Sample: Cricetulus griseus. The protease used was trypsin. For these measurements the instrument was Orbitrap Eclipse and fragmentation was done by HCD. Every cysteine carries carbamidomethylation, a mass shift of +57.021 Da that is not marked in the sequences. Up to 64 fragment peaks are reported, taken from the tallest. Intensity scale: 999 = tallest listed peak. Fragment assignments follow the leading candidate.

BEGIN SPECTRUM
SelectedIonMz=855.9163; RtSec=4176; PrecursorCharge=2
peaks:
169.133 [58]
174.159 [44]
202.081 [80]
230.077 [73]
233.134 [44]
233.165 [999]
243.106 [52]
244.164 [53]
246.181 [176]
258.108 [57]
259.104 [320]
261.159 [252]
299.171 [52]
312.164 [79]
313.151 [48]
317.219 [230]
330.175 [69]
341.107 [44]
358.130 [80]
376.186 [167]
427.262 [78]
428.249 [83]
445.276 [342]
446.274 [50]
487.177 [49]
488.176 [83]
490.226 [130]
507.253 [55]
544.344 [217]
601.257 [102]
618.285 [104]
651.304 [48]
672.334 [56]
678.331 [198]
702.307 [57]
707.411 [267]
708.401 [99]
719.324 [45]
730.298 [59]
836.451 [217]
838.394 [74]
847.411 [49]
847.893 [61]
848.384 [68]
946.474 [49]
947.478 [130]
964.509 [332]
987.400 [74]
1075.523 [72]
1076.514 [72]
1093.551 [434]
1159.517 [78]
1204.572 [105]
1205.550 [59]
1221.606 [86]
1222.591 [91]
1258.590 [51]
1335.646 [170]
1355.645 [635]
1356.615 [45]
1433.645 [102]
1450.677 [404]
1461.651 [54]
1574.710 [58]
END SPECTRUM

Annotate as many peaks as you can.
m/z 202.08: internal-DN-CO
m/z 230.08: internal-DN
m/z 233.17: a2
m/z 243.11: internal-NQ
m/z 246.18: y2
m/z 258.11: internal-QE
m/z 261.16: b2
m/z 299.17: internal-VQA
m/z 317.22: y3
m/z 376.19: b3
m/z 427.26: y4-H2O
m/z 428.25: y4-NH3
m/z 445.28: y4
m/z 487.18: internal-DNQE
m/z 490.23: b4
m/z 544.34: y5
m/z 601.26: b5-NH3
m/z 618.29: b5
m/z 707.41: y6
m/z 730.30: b6-NH3
m/z 836.45: y7
m/z 847.41: p-NH3(2+)
m/z 947.48: y8-NH3
m/z 964.51: y8
m/z 987.40: b8-NH3
m/z 1076.51: y9-NH3
m/z 1093.55: y9
m/z 1204.57: y10-NH3
m/z 1221.61: y10
m/z 1335.65: y11
m/z 1433.65: y12-NH3
m/z 1450.68: y12

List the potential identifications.
#1 FIDNQEQEYVQAVK (confidence 0.99)

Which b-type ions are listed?
b2, b3, b4 and b5.

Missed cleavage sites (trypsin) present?
No missed sites.

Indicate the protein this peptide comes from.
Annexin (Anxa1, G3I5L3), residues 13 to 26 (shared; other genes: 1).

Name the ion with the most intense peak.
The identity of the m/z 233.165 peak is a2: the first 2 residues (FI), charge 1+, minus CO.